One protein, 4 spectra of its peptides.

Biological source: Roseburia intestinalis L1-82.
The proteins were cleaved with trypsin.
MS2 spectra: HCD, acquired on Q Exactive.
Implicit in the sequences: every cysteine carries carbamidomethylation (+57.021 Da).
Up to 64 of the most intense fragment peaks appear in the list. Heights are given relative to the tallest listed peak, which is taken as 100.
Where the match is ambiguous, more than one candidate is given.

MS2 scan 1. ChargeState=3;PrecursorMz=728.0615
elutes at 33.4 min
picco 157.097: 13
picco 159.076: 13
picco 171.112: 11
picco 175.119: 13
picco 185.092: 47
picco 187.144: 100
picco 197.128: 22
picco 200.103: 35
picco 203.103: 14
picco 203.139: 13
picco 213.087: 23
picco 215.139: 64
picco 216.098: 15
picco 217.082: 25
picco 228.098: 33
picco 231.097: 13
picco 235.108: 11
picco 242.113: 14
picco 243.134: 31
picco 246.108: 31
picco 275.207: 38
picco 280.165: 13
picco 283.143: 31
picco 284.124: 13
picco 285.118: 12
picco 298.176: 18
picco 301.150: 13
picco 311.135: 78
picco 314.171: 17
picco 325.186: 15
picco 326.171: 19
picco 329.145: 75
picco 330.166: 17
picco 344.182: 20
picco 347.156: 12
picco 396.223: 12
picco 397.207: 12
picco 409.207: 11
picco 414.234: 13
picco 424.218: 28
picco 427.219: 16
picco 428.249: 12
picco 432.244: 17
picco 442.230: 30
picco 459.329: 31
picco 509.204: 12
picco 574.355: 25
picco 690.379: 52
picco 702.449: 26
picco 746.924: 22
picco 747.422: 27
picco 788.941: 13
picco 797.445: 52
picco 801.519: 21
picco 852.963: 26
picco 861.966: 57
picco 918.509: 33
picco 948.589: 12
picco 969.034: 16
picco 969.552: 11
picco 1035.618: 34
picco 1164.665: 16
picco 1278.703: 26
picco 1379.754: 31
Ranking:
1. SGTTLETLTNESFVKDALKK | confident
Matched peaks: y2 (275.207) | y4 (459.329) | y5 (574.355) | y6 (702.449) | y7 (801.519) | y8 (948.589) | y9 (1035.618) | y10 (1164.665) | y11 (1278.703) | y12 (1379.754) | y12++ (690.379) | y13++ (746.924) | y14++ (797.445) | y15++ (861.966) | y16++ (918.509) | y17++ (969.034) | b3 (246.108) | b4 (347.156) | y15-H2O++ (852.963) | b3-H2O (228.098) | b4-H2O (329.145) | b5-H2O (442.230) | internal-GT (159.076) | internal-TT-H2O (185.092) | internal-TL-CO (187.144) | internal-TL-H2O (197.128) | internal-TT (203.103) | internal-ET-H2O (213.087) | internal-TL (215.139) | internal-TN (216.098) | internal-ES (217.082) | internal-ET (231.097) | internal-SF (235.108) | internal-LE (243.134) | internal-TLE-H2O (326.171) | internal-TLE (344.182) | internal-VKDA (414.234) | internal-KDAL (428.249) | y13++ isotope (747.422)

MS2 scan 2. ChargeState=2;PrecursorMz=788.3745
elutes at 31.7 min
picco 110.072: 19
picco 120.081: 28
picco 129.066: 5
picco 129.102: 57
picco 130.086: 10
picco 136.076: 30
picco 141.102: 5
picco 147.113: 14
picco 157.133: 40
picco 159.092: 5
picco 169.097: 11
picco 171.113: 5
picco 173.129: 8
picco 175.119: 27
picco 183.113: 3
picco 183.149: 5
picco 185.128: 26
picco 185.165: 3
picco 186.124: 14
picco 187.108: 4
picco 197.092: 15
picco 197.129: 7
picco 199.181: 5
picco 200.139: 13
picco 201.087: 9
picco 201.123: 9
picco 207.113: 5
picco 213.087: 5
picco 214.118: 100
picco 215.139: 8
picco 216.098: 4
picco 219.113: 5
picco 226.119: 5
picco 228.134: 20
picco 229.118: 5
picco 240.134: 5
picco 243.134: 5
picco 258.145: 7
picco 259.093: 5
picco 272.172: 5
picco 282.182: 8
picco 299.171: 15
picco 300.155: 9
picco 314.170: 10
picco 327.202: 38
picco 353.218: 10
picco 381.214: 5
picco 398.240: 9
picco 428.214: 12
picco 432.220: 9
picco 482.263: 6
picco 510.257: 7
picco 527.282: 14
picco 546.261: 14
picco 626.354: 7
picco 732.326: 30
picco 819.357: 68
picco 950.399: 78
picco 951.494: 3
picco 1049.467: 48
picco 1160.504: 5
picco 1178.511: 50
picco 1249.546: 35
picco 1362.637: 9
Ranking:
1. VNLAEVMSGENGAER | confident
Matched peaks: y1 (175.119) | y4 (432.220) | y5 (546.261) | y7 (732.326) | y8 (819.357) | y9 (950.399) | y10 (1049.467) | y11 (1178.511) | y12 (1249.546) | y13 (1362.637) | b2 (214.118) | b3 (327.202) | b4 (398.240) | b5 (527.282) | b6 (626.354) | y11-H2O (1160.504) | b2-NH3 (197.092) | b4-NH3 (381.214) | b5-NH3 (510.257) | a2 (186.124) | internal-GA (129.066) | internal-LA-CO (157.133) | internal-LA (185.128) | internal-NL-CO (200.139) | internal-AE (201.087) | internal-EV-CO (201.123) | internal-NL (228.134) | internal-EV (229.118) | internal-NLA (299.171) | internal-AEV (300.155) | internal-LAE (314.170) | internal-NLAE (428.214)

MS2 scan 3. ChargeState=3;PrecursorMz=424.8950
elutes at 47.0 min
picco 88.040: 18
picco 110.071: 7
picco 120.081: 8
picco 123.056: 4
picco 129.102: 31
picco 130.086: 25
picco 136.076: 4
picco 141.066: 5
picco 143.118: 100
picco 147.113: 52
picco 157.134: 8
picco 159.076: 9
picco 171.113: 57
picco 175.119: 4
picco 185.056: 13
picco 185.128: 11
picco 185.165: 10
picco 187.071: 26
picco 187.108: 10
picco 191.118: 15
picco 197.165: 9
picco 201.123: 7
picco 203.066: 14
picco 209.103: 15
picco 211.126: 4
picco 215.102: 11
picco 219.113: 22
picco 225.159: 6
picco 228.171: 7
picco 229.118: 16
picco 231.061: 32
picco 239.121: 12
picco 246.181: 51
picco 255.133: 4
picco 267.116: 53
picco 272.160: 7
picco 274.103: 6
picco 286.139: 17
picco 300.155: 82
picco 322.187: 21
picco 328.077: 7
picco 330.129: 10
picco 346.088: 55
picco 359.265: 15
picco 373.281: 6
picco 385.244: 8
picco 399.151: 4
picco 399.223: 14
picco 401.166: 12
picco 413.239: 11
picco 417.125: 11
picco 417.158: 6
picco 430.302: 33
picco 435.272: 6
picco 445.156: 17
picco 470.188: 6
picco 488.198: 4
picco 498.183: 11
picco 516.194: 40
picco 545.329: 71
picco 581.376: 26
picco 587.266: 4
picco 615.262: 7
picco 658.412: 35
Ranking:
1. AVDDDVLDALVK | confident
Matched peaks: y1 (147.113) | y2 (246.181) | y3 (359.265) | y4 (430.302) | y5 (545.329) | y6 (658.412) | b2 (171.113) | b3 (286.139) | b4 (401.166) | b5 (516.194) | b6 (615.262) | y1-H2O (129.102) | y1-NH3 (130.086) | y2-H2O (228.171) | b5-H2O (498.183) | a2 (143.118) | a5 (488.198) | a6 (587.266) | internal-AL-CO (157.134) | internal-DA-CO (159.076) | internal-AL (185.128) | internal-DA (187.071) | internal-VD-CO (187.108) | internal-LD-CO (201.123) | internal-DD-CO (203.066) | internal-VD (215.102) | internal-LD (229.118) | internal-DD (231.061) | internal-LDA (300.155) | internal-VDD (330.129) | internal-DDD (346.088) | internal-VLDA (399.223) | internal-LDAL (413.239) | internal-VDDD (445.156) | immonium D (88.040)

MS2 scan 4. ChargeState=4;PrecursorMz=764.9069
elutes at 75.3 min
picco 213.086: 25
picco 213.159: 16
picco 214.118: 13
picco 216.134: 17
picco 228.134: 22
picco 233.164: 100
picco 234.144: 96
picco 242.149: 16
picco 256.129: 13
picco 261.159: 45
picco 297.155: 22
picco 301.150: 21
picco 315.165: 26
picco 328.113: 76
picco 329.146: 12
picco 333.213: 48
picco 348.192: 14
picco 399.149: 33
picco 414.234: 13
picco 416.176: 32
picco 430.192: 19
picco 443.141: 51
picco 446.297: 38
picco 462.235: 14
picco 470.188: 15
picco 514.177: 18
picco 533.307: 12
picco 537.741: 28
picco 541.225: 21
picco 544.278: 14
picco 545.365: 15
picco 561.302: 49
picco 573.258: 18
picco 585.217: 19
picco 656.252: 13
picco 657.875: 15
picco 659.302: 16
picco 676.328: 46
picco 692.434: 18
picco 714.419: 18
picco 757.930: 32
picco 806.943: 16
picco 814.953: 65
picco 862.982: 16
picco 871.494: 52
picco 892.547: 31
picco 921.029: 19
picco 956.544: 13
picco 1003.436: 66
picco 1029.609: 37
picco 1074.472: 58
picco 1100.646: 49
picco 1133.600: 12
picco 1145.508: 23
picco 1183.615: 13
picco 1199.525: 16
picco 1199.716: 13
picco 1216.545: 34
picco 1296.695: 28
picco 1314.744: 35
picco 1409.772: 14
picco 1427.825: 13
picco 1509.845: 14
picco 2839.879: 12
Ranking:
1. FISNVDPDDAAAVLNSIDVAHSIFVLVSK | confident
Matched peaks: y2 (234.144) | y3 (333.213) | y4 (446.297) | y5 (545.365) | y6 (692.434) | y8 (892.547) | y9 (1029.609) | y10 (1100.646) | y11 (1199.716) | y12 (1314.744) | y12++ (657.875) | y13 (1427.825) | y13++ (714.419) | y14++ (757.930) | y15++ (814.953) | y16++ (871.494) | y17++ (921.029) | y18++ (956.544) | b2 (261.159) | b3 (348.192) | b4 (462.235) | b5 (561.302) | b6 (676.328) | b9 (1003.436) | b10 (1074.472) | b11 (1145.508) | b12 (1216.545) | y2-H2O (216.134) | y16-NH3++ (862.982) | y22-H2O++ (1133.600) | b5-NH3 (544.278) | b6-NH3 (659.302) | b12-NH3 (1199.525) | a2 (233.164) | a5 (533.307) | internal-DP (213.086) | internal-VL (213.159) | internal-NV (214.118) | internal-LN (228.134) | internal-AAV (242.149) | internal-ISN-H2O (297.155) | internal-SNV (301.150) | internal-ISN (315.165) | internal-DPD (328.113) | internal-NVD (329.146) | internal-PDDA (399.149) | internal-ISNV (414.234) | internal-SNVD (416.176) | internal-NSID (430.192) | internal-DPDD (443.141) | internal-PDDAA (470.188) | internal-PDDAAA (541.225)

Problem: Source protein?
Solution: Glucose-6-phosphate isomerase (pgi, C7GBK3).

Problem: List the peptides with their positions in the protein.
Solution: VNLAEVMSGENGAER (43-57), AVDDDVLDALVK (77-88), FISNVDPDDAAAVLNSIDVAHSIFVLVSK (205-233), SGTTLETLTNESFVKDALKK (234-253).

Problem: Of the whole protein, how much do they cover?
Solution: They cover 14% of the protein, 76 of its 547 residues.